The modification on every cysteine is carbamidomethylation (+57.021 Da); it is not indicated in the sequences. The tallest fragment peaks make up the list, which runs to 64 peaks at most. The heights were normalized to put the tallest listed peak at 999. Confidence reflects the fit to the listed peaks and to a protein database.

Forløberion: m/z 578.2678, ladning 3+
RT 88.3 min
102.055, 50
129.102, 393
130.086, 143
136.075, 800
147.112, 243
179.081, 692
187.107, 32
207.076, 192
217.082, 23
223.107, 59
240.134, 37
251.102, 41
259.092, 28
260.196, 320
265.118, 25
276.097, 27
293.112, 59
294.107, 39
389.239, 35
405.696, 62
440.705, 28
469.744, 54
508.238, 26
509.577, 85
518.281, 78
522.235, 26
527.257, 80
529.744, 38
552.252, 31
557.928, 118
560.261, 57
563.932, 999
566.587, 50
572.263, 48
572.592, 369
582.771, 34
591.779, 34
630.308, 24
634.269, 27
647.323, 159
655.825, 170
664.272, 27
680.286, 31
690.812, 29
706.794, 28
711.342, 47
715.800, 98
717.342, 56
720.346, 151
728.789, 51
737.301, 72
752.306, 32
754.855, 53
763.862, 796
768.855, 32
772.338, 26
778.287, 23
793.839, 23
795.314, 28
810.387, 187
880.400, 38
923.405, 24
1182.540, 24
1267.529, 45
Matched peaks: 147.11 y1 | 260.20 y2 | 389.24 y3 | 518.28 y4 | 647.32 y5 | 810.39 y6 | 405.70 y6^2 | 469.74 y7^2 | 527.26 y8^2 | 1182.54 y9 | 591.78 y9^2 | 655.83 y10^2 | 720.35 y11^2 | 763.86 y12^2 | 509.58 y12^3 | 207.08 b1 | 294.11 b2 | 680.29 b5 | 795.31 b6 | 923.41 b7 | 737.30 b11^2 | 793.84 b12^2 | 129.10 y1-18 | 130.09 y1-17 | 582.77 y9-18^2 | 711.34 y11-18^2 | 754.86 y12-18^2 | 276.10 b2-18 | 778.29 b6-17 | 664.27 b10-17^2 | 728.79 b11-17^2 | 179.08 a1 | 572.26 p-18^3 | 572.59 p-17^3 | 217.08 internal-SE | 259.09 internal-EE | 265.12 internal-YE-28 | 293.11 internal-YE | 102.06 imm(E) | 136.08 imm(Y)
Call: [+43.0058]-YSEKEDKYEEEIK
P(correct): 0.99
Chemical formula: C75H113N17O30 | Precursor error: -1.4 ppm | Matched intensity: 75% | Backbone bonds with an ion: 12 of 12 | Protein: Tropomyosin alpha-4 chain (TPM4, P67936) | Neutral mass: 1731.782 Da

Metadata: The sample derives from Homo sapiens. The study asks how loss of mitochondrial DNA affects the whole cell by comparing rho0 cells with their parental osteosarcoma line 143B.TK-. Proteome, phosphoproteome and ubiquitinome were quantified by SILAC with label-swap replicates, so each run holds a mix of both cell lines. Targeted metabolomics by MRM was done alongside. Sample conditions: material: cells; strain: 143B.TK- and its rho0 derivative (mixed); method: SILAC labelling, Q Exactive; silac mix: rho0 cells versus parental 143B.TK- cells; fraction: pH 3. The proteins were cleaved with trypsin. The fragmentation method was HCD.